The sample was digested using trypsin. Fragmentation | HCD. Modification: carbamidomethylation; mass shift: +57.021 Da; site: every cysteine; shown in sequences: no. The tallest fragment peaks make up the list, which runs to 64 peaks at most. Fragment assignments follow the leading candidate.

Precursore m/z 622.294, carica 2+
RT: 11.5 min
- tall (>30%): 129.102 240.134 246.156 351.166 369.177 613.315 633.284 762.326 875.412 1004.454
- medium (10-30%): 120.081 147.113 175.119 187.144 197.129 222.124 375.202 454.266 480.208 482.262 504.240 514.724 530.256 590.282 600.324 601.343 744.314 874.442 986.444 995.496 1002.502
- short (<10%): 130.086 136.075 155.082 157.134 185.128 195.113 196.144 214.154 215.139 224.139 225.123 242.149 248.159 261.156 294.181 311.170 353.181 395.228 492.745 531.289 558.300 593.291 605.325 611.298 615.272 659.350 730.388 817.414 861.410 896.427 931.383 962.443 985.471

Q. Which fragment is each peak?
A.
175.12 → y(1)
222.12 → b(2)-H2O
240.13 → b(2)
246.16 → y(2)
351.17 → b(3)-H2O
369.18 → b(3)
375.20 → y(3)
454.27 → a(4)
482.26 → b(4)
504.24 → y(4)
593.29 → b(5)-H2O
611.30 → b(5)
615.27 → y(5)-H2O
633.28 → y(5)
744.31 → y(6)-H2O
762.33 → y(6)
875.41 → y(7)
986.44 → y(8)-H2O
1004.45 → y(8)

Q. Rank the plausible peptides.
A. {"(-17.03)-QKEIEEEEAR": "99%"}

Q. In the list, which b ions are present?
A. b2, b3, b4 and b5.

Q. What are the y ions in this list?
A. y1, y2, y3, y4, y5, y6, y7 and y8.